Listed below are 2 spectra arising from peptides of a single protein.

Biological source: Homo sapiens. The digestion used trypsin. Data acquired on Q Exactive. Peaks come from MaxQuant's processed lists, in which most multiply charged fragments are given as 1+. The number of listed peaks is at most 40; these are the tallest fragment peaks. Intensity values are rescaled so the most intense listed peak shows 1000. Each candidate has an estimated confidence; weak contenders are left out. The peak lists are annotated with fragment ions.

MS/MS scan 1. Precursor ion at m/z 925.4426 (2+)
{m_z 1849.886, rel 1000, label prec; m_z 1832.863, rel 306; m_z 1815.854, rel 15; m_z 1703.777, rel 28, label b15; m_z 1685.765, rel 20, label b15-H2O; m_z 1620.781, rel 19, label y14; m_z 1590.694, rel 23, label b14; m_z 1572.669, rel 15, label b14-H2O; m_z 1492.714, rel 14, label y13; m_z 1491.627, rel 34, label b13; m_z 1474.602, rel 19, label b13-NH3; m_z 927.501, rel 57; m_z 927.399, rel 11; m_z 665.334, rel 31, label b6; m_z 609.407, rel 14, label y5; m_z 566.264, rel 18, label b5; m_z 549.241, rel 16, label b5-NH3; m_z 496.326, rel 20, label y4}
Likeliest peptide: QTQHAVEGDC(+57.02)DIHVLK, 0.99

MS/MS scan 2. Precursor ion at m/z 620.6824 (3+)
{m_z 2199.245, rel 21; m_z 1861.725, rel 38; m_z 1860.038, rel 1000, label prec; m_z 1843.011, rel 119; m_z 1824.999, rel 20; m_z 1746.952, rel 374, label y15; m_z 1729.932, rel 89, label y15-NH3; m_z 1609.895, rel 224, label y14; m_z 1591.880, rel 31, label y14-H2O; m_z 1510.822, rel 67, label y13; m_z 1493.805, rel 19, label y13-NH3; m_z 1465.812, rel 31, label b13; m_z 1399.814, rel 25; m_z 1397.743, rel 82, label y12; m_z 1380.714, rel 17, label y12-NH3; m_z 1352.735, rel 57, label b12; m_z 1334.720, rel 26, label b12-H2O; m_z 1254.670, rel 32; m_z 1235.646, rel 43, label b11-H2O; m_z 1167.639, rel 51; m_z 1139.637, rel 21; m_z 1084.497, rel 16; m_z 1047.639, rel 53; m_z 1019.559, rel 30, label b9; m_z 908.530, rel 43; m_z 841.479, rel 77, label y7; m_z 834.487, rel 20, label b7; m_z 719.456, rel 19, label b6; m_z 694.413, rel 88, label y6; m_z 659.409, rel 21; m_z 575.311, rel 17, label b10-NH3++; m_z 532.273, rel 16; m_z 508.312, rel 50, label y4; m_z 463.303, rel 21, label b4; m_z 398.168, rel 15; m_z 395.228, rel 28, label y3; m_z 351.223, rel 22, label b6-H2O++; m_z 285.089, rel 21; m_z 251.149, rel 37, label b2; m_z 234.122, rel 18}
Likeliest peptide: IHVLKQDGQFSVLFTK, 0.99

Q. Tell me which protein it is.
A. Alpha-2-HS-glycoprotein (AHSG, P12763, Bos taurus).

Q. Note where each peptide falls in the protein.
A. QTQHAVEGDCDIHVLK (105-120), IHVLKQDGQFSVLFTK (116-131).

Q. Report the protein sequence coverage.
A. Out of 359 residues, 27; that is 8%.